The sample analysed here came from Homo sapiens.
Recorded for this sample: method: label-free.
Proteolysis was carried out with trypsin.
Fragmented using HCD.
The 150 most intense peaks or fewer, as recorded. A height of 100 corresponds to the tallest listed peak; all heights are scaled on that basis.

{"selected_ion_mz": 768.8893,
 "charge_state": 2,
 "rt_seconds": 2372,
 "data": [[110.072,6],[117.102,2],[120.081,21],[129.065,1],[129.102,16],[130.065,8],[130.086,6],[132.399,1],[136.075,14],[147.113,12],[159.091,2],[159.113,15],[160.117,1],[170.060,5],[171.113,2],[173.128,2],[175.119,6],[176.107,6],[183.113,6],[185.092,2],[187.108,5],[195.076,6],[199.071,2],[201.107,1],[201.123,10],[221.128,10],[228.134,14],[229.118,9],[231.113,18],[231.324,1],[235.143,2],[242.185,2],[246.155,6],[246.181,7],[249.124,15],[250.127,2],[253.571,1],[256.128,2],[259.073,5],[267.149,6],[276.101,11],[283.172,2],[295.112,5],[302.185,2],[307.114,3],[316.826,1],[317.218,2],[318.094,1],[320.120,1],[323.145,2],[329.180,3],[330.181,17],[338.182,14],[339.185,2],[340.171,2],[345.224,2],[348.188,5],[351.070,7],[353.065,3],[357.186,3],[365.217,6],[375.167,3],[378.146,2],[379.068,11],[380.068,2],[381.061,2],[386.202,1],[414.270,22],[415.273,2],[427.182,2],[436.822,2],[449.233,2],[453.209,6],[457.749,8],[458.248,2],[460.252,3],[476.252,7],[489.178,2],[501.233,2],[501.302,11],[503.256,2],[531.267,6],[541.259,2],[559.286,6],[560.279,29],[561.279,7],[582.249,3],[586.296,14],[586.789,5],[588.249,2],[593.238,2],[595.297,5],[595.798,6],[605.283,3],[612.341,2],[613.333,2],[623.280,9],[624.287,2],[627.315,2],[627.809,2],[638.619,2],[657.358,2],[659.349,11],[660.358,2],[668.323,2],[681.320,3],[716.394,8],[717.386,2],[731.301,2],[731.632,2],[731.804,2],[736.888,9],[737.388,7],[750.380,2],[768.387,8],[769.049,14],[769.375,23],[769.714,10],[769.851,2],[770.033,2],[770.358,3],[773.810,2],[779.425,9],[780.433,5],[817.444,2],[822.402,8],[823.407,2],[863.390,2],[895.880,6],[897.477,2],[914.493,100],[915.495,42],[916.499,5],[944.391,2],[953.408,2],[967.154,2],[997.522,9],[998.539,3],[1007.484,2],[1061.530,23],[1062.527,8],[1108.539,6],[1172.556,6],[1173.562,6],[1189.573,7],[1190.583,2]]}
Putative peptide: FTVQM(+15.99)PTSQSPAVK
Assignment confidence: very strong
Modifications: oxidation on M5
Elemental formula: C67H109N17O22S
Source protein: Transcription initiation factor TFIID subunit 9 (TAF9, Q16594)
Position in protein: 187-200
Neutral mass: 1535.764 Da
Fragment ions: 120.081 -> F immonium | 129.102 -> y1-H2O | 130.086 -> y1-NH3 | 147.113 -> y1 | 171.113 -> internal AV | 173.128 -> internal TV-CO | 183.113 -> internal TV-H2O | 185.092 -> internal SP | 201.123 -> internal TV | 221.128 -> a2 | 228.134 -> internal VQ | 231.113 -> b2-H2O | 246.181 -> y2 | 249.124 -> b2 | 250.127 -> b2 13C | 256.128 -> internal SPA | 276.101 -> internal QM(+15.99) | 317.218 -> y3 | 329.180 -> internal TVQ | 330.181 -> b3-H2O | 348.188 -> b3 | 375.167 -> internal VQM(+15.99) | 414.270 -> y4 | 415.273 -> y4 13C | 449.233 -> y9-NH3^2 | 457.749 -> y9^2 | 458.248 -> y9^2 13C | 476.252 -> b4 | 501.233 -> internal PTSQS | 501.302 -> y5 | 531.267 -> y10^2 | 559.286 -> b5-CH4SO | 586.296 -> y11-H2O^2 | 586.789 -> y11-NH3^2 | 595.297 -> y11^2 | 595.798 -> y11^2 13C | 612.341 -> y6-NH3 | 623.280 -> b5 | 624.287 -> b5 13C | 716.394 -> y7 | 736.888 -> precursor-CH4SO^2 | 737.388 -> precursor-CH4SO^2 13C | 817.444 -> y8 | 897.477 -> y9-NH3 | 914.493 -> y9 | 915.495 -> y9 13C | 916.499 -> y9 13C2 | 1061.530 -> y10 | 1062.527 -> y10 13C | 1172.556 -> y11-NH3 | 1173.562 -> y11-NH3 13C | 1189.573 -> y11 | 1190.583 -> y11 13C